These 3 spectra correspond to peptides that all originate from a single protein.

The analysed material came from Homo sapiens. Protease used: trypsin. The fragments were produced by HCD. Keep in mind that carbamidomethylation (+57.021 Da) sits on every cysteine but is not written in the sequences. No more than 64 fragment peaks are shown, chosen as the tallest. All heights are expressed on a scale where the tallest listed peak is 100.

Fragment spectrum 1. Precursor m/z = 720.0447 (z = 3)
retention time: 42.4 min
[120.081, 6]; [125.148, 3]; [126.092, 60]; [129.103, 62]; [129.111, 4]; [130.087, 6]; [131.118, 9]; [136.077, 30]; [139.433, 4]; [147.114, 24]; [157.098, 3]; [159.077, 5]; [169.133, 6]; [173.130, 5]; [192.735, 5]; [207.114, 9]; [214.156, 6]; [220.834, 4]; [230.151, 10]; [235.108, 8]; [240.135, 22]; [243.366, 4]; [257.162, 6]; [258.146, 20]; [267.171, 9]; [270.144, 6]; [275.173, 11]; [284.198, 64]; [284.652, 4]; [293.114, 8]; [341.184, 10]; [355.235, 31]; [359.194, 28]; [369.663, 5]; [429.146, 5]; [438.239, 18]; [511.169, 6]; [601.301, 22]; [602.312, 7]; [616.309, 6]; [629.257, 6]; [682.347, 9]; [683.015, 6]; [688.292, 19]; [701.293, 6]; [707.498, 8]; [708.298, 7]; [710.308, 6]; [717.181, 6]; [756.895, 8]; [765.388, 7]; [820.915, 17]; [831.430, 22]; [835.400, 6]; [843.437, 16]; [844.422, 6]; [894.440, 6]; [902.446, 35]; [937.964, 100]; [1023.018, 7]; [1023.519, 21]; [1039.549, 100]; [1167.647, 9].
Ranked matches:
  (ac)-LKAYEDQTKPVLEYYQK, 0.90
  LK(ac)AYEDQTKPVLEYYQK, 0.05
The peaks do not settle the modification site.
Fragment ions, assuming the first:
mz,ion
937.96,y15++
1039.55,y8+
284.20,b2+
129.10,y1-H2O+
902.45,y14++
355.24,b3+
136.08,immonium Y
147.11,y1+
601.30,y4+
258.15,y2-NH3+
438.24,y3+
820.92,y13++
275.17,y2+
230.15,internal TK
1167.65,y9+
267.17,b2-NH3+
207.11,internal AY-CO
293.11,internal YE
235.11,internal AY
765.39,internal PVLEYY
257.16,y2-H2O+
130.09,y1-NH3+

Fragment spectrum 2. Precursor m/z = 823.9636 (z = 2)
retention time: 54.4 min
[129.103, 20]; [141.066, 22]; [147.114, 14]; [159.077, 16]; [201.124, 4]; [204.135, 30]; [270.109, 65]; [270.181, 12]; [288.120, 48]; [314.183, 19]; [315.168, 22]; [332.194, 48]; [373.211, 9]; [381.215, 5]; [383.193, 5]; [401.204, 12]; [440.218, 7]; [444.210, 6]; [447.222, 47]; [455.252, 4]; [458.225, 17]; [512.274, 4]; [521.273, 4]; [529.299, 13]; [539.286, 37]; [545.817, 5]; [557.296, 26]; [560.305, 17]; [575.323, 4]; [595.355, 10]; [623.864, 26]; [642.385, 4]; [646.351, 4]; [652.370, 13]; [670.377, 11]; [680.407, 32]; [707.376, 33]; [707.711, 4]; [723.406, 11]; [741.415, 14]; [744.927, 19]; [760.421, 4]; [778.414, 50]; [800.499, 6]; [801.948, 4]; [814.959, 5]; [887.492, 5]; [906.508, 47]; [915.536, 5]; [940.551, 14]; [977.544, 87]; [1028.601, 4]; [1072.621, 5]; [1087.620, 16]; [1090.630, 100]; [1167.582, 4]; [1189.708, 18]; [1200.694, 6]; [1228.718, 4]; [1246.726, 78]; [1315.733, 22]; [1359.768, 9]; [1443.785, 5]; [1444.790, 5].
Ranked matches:
  GTEIGVLAKAFIDQGK, 0.99
Fragment ions:
mz,ion
1090.63,y10+
977.54,y9+
1246.73,y12+
270.11,b3-H2O+
778.41,y7+
332.19,y3+
288.12,b3+
906.51,y8+
447.22,y4+
539.29,b6-H2O+
707.38,y6+
680.41,y13++
204.14,y2+
623.86,y12++
557.30,b6+
141.07,b2-H2O+
1315.73,b13+
315.17,y3-NH3+
129.10,y1-H2O+
314.18,y3-H2O+
744.93,y14++
1189.71,y11+
560.31,y5+
458.23,b5+
1087.62,b11+
159.08,b2+
147.11,y1+
741.42,b8+
940.55,b10+
652.37,b7-H2O+
529.30,a6+
270.18,internal IGV
401.20,b4+
670.38,b7+
723.41,b8-H2O+
595.36,y11++
373.21,a4+
440.22,b5-H2O+
1200.69,b12+
545.82,y10++
1444.79,b14+ iso1
814.96,parent-H2O++
1443.79,b14+
1072.62,y10-H2O+
383.19,b4-H2O+
642.39,a7+
1228.72,y12-H2O+

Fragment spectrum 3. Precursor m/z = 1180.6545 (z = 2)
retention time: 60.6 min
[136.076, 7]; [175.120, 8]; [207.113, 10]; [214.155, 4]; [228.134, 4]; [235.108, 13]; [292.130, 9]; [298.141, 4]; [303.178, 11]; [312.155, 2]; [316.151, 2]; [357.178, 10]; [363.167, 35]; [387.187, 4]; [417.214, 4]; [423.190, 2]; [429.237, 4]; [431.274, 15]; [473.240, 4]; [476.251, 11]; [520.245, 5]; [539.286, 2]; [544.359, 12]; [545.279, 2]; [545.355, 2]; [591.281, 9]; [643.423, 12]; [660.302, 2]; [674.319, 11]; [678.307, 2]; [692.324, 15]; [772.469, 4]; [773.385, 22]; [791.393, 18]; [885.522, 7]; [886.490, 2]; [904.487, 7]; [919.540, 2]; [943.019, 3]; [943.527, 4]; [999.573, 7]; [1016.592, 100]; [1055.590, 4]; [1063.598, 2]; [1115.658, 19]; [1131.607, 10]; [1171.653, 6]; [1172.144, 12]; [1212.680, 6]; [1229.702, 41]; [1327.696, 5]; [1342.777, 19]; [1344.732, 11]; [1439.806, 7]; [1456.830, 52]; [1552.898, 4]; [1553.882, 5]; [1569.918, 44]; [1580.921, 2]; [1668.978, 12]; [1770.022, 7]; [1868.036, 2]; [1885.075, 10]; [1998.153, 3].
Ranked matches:
  AYQIDTVINLNVPFEVIKQR, 0.99
Fragment ions:
mz,ion
1016.59,y8+
1456.83,y12+
1569.92,y13+
1229.70,y10+
363.17,b3+
773.39,b7-H2O+
1342.78,y11+
1115.66,y9+
791.39,b7+
692.32,b6+
431.27,y3+
235.11,b2+
643.42,y5+
1668.98,y14+
544.36,y4+
1172.14,parent-NH3++
303.18,y2+
476.25,b4+
1344.73,b12+
674.32,b6-H2O+
1885.08,y16+
207.11,a2+
357.18,internal QID
1131.61,b10+
591.28,b5+
292.13,internal YQ
175.12,y1+
1439.81,y12-NH3+
904.49,b8+
999.57,y17++
1770.02,y15+
136.08,immonium Y
885.52,y15++
1212.68,y10-NH3+
1171.65,parent-H2O++
520.25,internal YQID
1327.70,b12-NH3+
772.47,y6+
298.14,internal DTV-H2O
473.24,internal VPFE
943.53,y16++ iso1
1552.90,y13-NH3+
228.13,internal IN
429.24,internal IDTV
1998.15,y17+
943.02,y16++
1868.04,y16-NH3+
316.15,internal DTV
919.54,y7+
1063.60,y18++

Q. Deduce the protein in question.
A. GTP:AMP phosphotransferase AK3, mitochondrial (AK3, Q9UIJ7).

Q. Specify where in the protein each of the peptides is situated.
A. GTEIGVLAKAFIDQGK (49-64), AYQIDTVINLNVPFEVIKQR (105-124), LKAYEDQTKPVLEYYQK (173-189).

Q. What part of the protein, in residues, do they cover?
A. That is 53 of 227 residues, so 23%.